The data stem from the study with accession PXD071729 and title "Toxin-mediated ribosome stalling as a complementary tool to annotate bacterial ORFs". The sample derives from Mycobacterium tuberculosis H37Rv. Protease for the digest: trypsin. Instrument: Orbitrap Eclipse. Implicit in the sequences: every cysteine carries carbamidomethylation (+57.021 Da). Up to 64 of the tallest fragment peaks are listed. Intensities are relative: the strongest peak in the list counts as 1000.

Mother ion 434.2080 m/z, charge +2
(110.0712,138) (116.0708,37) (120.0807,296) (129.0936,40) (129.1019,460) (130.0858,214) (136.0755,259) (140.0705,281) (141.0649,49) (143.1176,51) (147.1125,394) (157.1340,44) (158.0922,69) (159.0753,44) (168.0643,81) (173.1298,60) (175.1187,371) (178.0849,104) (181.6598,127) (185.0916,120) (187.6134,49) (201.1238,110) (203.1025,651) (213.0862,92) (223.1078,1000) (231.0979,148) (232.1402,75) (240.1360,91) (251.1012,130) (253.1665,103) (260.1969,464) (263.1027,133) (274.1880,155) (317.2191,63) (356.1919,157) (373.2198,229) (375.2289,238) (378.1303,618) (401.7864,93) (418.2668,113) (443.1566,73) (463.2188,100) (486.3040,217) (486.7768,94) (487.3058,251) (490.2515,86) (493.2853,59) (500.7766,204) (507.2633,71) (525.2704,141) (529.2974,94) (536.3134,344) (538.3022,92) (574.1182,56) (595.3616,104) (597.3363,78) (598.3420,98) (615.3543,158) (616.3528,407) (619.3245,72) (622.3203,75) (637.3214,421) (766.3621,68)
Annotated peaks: immonium F (120.08); y1-H2O (129.10); y1-NH3 (130.09); y1 (147.11); a2 (203.10); b2-H2O (213.09); b2 (231.10); y2 (260.20); int FDD (378.13); y4 (490.25); y5 (637.32); y6 (766.36)
Proposed sequence: TEFDDIK (very high)
Formula: C38H58N8O15 | Taxon: Mycobacterium tuberculosis | Order taken from the database: none